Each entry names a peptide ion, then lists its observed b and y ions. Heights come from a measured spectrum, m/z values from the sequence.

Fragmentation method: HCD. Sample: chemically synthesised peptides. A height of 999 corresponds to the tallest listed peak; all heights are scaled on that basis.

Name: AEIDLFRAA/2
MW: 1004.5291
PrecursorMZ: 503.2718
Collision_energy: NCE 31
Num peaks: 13
161.092 20 y2
201.087 539 b2
314.171 30 b3
317.193 80 y3
403.232 10 y7^2
429.198 50 b4
464.262 300 y4
577.346 529 y5
692.373 999 y6
805.457 749 y7
845.452 20 b7
916.489 40 b8
934.499 40 y8

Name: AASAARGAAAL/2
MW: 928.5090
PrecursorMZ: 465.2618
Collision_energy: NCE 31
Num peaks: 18
132.102 460 y1
143.081 360 b2
203.139 250 y2
230.114 80 b3
293.159 20 b7^2
301.151 10 b4
328.677 60 b8^2
364.196 30 b9^2
528.289 40 b6
558.336 70 y6
585.310 210 b7
629.373 260 y7
656.347 440 b8
700.410 290 y8
727.385 639 b9
787.442 999 y9
798.422 440 b10
858.479 100 y10

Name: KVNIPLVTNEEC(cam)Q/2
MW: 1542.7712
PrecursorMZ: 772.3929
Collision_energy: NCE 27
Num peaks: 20
147.076 999 y1
228.171 50 b2
307.107 819 y2
342.214 40 b3
436.150 110 y3
455.298 749 b4
554.822 50 b10^2
565.192 30 y4
665.434 210 b6
679.235 80 y5
699.358 130 b12^2
764.503 589 b7
780.283 270 y6
865.551 130 b8
879.351 90 y7
979.594 70 b9
1089.488 549 y9
1108.636 90 b10
1237.679 270 b11
1397.709 120 b12

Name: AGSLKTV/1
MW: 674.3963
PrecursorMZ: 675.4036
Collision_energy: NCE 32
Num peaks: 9
216.098 809 b3
219.134 60 y2
329.182 509 b4
347.229 709 y3
457.277 430 b5
460.313 80 y4
547.345 50 y5
558.325 999 b6
604.366 30 y6

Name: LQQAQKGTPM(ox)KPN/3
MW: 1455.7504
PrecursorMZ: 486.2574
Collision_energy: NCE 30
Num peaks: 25
133.061 20 y1
230.114 929 y2
242.150 939 b2
301.652 290 y5^2
358.208 150 y3
370.208 110 b3
377.714 20 b7^2
428.238 30 b8^2
441.246 60 b4
444.734 130 y8^2
505.244 30 y4
508.763 90 y9^2
544.282 440 y10^2
550.282 20 b10^2
569.304 30 b5
602.297 739 y5
608.311 999 y11^2
614.329 140 b11^2
672.340 220 y12^2
703.344 50 y6
754.421 40 b7
760.366 220 y7
855.468 30 b8
888.461 90 y8
1016.519 30 y9

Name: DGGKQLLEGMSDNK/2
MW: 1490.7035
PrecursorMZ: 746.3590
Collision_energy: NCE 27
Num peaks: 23
147.113 170 y1
261.156 759 y2
358.172 280 b4
376.183 100 y3
463.215 350 y4
486.231 430 b5
594.255 100 y5
599.315 430 b6
631.824 180 y11^2
651.277 689 y6
660.335 180 y12^2
688.846 999 y13^2
712.399 360 b7
780.319 669 y7
841.441 310 b8
893.403 789 y8
898.463 70 b9
1006.487 649 y9
1029.503 120 b10
1116.535 150 b11
1134.546 639 y10
1231.562 430 b12
1345.605 100 b13